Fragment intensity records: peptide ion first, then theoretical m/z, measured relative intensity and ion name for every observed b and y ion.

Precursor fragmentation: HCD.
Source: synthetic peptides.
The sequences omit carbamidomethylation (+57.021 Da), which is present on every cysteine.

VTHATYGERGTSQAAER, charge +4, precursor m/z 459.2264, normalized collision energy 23
(175.12; 8) "y1"
(188.10; 8) "y3^2+"
(223.62; 9) "y4^2+"
(255.64; 2) "b5^2+"
(287.65; 4) "y5^2+"
(304.16; 26) "y2"
(337.17; 3) "b6^2+"
(375.20; 87) "y3"
(409.22; 5) "b4"
(420.87; 4) "b12^3+"
(442.21; 4) "y12^3+"
(446.24; 100) "y4"
(463.56; 10) "b13^3+"
(487.24; 6) "b14^3+"
(508.25; 4) "b9^2+"
(510.27; 10) "b5"
(536.76; 4) "b10^2+"
(545.26; 5) "y15^3+"
(578.94; 9) "y16^3+"
(581.28; 15) "y11^2+"
(587.29; 25) "b11^2+"
(630.80; 53) "b12^2+"
(662.82; 5) "y12^2+"
(694.83; 55) "b13^2+"
(730.35; 15) "b14^2+"
(730.35; 15) "b7"

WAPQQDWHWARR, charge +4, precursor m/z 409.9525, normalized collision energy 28
(175.12; 9) "y1"
(242.47; 1) "y5^3+"
(258.12; 12) "b2"
(294.67; 5) "y4^2+"
(304.50; 10) "y6^3+"
(331.22; 1) "y2"
(342.84; 1) "y7^3+"
(355.18; 8) "b3"
(363.20; 18) "y5^2+"
(385.52; 1) "y8^3+"
(402.26; 3) "y3"
(428.21; 1) "y9^3+"
(456.24; 63) "y6^2+"
(460.56; 100) "y10^3+"
(483.24; 2) "b4"
(484.24; 9) "y11^3+"
(513.75; 34) "y7^2+"
(577.78; 54) "y8^2+"
(588.34; 4) "y4"
(641.81; 52) "y9^2+"
(690.34; 8) "y10^2+"
(911.47; 1) "y6"

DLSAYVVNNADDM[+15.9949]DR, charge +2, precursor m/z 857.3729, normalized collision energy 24
(175.12; 3) "y1"
(229.12; 13) "b2"
(290.15; 3) "y2"
(316.15; 10) "b3"
(387.19; 20) "b4"
(437.18; 3) "y3"
(533.22; 1) "y9^2+"
(550.25; 35) "b5"
(552.21; 8) "y4"
(582.75; 3) "y10^2+"
(649.32; 37) "b6"
(664.28; 12) "y11^2+"
(667.24; 17) "y5"
(699.80; 4) "y12^2+"
(738.27; 17) "y6"
(743.32; 6) "y13^2+"
(748.39; 14) "b7"
(852.32; 24) "y7"
(862.43; 3) "b8"
(966.36; 77) "y8"
(976.47; 3) "b9"
(1047.51; 3) "b10"
(1065.43; 100) "y9"
(1162.54; 1) "b11"
(1164.49; 59) "y10"
(1327.56; 30) "y11"
(1398.60; 6) "y12"
(1485.63; 3) "y13"

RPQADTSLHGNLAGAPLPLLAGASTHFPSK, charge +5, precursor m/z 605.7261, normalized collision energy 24
(147.11; 6) "y1"
(331.20; 6) "y3"
(430.89; 1) "b12^3+"
(442.58; 41) "y13^3+"
(454.57; 5) "b13^3+"
(466.24; 6) "y9^2+"
(473.58; 4) "b14^3+"
(497.26; 8) "b15^3+"
(501.75; 8) "y10^2+"
(512.62; 28) "y15^3+"
(529.61; 7) "b16^3+"
(532.27; 2) "b10^2+"
(558.30; 18) "y11^2+"
(567.30; 2) "b17^3+"
(568.28; 6) "b5"
(589.29; 14) "b11^2+"
(599.65; 16) "b18^3+"
(614.84; 5) "y12^2+"
(645.83; 27) "b12^2+"
(663.36; 100) "y13^2+"
(681.35; 8) "b13^2+"
(709.86; 60) "b14^2+"
(719.91; 6) "y14^2+"
(741.41; 4) "b23^3+"
(745.38; 95) "b15^2+"
(768.43; 25) "y15^2+"
(770.42; 4) "b24^3+"
(832.46; 7) "y17^2+"
(850.45; 22) "b17^2+"
(931.46; 4) "y9"
(1002.50; 3) "y10"

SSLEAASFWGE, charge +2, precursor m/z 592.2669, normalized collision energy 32
(148.06; 69) "y1"
(175.07; 21) "b2"
(205.08; 100) "y2"
(288.16; 8) "b3"
(391.16; 37) "y3"
(417.20; 17) "b4"
(488.24; 17) "b5"
(646.30; 4) "b7"
(696.30; 6) "y6"
(767.34; 7) "y7"
(793.37; 13) "b8"
(896.38; 3) "y8"
(979.45; 27) "b9"

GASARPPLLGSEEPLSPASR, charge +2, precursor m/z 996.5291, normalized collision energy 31
(129.07; 3) "b2"
(175.12; 30) "y1"
(216.10; 8) "b3"
(287.14; 5) "b4"
(430.24; 19) "y4"
(443.24; 86) "b5"
(517.27; 7) "y5"
(633.33; 5) "b13^2+"
(727.41; 93) "y7"
(775.41; 76) "y15^2+"
(856.45; 31) "y8"
(863.51; 9) "b9"
(888.98; 8) "y17^2+"
(968.02; 5) "y19^2+"
(1129.55; 13) "y11"
(1136.61; 27) "b12"
(1242.63; 13) "y12"
(1265.65; 81) "b13"
(1452.77; 9) "y14"
(1475.79; 22) "b15"
(1549.82; 100) "y15"
(1562.82; 28) "b16"
(1730.91; 5) "b18"
(1817.94; 13) "b19"

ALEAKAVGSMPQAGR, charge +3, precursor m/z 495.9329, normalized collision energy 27
(175.12; 1) "y1"
(185.13; 11) "b2"
(232.14; 2) "y2"
(264.65; 63) "y5^2+"
(303.18; 9) "y3"
(314.17; 3) "b3"
(330.17; 3) "y6^2+"
(385.21; 1) "b4"
(431.24; 12) "y4"
(513.30; 1) "b5"
(528.28; 100) "b11^2+"
(528.29; 100) "y5"
(551.30; 4) "y11^2+"
(584.34; 2) "b6"
(586.81; 4) "y12^2+"
(651.34; 19) "y13^2+"
(659.33; 2) "y6"
(683.41; 3) "b7"
(707.88; 2) "y14^2+"
(740.43; 3) "b8"
(746.36; 4) "y7"
(803.38; 9) "y8"
(827.46; 23) "b9"
(902.45; 4) "y9"
(958.50; 8) "b10"
(973.49; 4) "y10"

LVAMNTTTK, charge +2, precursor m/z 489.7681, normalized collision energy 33
(147.11; 4) "y1"
(213.16; 29) "b2"
(248.16; 8) "y2"
(284.20; 5) "b3"
(348.17; 1) "y6^2+"
(349.21; 13) "y3"
(433.23; 1) "y8^2+"
(450.26; 10) "y4"
(564.30; 17) "y5"
(695.34; 18) "y6"
(766.38; 100) "y7"
(865.44; 14) "y8"

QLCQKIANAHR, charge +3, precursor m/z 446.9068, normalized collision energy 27
(156.59; 3) "y2^2+"
(175.12; 25) "y1"
(192.11; 3) "y3^2+"
(242.15; 8) "b2"
(249.13; 8) "y4^2+"
(284.65; 15) "y5^2+"
(341.19; 10) "y6^2+"
(383.21; 27) "y3"
(402.18; 6) "b3"
(405.24; 25) "y7^2+"
(469.27; 14) "y8^2+"
(497.26; 74) "y4"
(549.29; 100) "y9^2+"
(568.30; 96) "y5"
(605.83; 18) "y10^2+"
(658.33; 2) "b5"
(681.38; 26) "y6"
(809.47; 5) "y7"
(937.53; 2) "y8"

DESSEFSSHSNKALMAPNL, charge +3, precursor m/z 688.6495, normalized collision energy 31
(132.10; 22) "y1"
(245.08; 73) "b2"
(246.14; 15) "y2"
(332.11; 13) "b3"
(343.20; 100) "y3"
(414.23; 14) "y4"
(548.18; 4) "b5"
(703.79; 8) "b13^2+"
(760.34; 6) "b14^2+"
(825.86; 7) "b15^2+"
(861.38; 8) "b16^2+"
(866.92; 7) "y16^2+"
(910.44; 17) "y17^2+"
(966.92; 6) "b18^2+"

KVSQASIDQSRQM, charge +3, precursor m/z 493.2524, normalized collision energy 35
(150.06; 10) "y1"
(222.13; 2) "b4^2+"
(228.17; 6) "b2"
(257.65; 3) "b5^2+"
(261.13; 4) "y4^2+"
(278.12; 4) "y2"
(301.17; 10) "b6^2+"
(315.20; 5) "b3"
(325.16; 1) "y5^2+"
(382.67; 1) "y6^2+"
(434.22; 17) "y3"
(443.26; 19) "b4"
(479.25; 3) "b9^2+"
(514.30; 32) "b5"
(521.25; 82) "y4"
(600.82; 6) "b11^2+"
(601.33; 64) "b6"
(649.31; 68) "y5"
(664.85; 4) "b12^2+"
(714.41; 11) "b7"
(764.34; 100) "y6"
(829.44; 10) "b8"
(877.42; 15) "y7"
(964.45; 4) "y8"